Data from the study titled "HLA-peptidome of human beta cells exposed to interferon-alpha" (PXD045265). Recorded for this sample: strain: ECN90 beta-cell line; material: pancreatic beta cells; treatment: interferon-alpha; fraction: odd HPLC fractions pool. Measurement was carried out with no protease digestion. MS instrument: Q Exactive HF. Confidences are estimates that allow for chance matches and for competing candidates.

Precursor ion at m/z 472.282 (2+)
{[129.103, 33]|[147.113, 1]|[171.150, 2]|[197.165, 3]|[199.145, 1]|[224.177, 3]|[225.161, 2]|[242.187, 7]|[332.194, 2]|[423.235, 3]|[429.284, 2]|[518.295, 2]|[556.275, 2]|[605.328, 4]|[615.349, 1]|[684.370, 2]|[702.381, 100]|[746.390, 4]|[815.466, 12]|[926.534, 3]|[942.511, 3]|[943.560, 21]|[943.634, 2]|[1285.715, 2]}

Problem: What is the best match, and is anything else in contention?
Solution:
#1 KLPSSVGQK [0.99]

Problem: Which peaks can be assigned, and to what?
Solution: 147.113 is y1 +K, 332.194 is y3 +GQ, 518.295 is y5 +SV, 605.328 is y6 +S, 702.381 is y7 +P, 815.466 is y8 +L, 242.187 is b2 +KL, 129.103 is y1-H2O, 684.370 is y7-H2O, 224.177 is b2-H2O, 225.161 is b2-NH3, 943.560 is precursor, 556.275 is internal PSSVGQ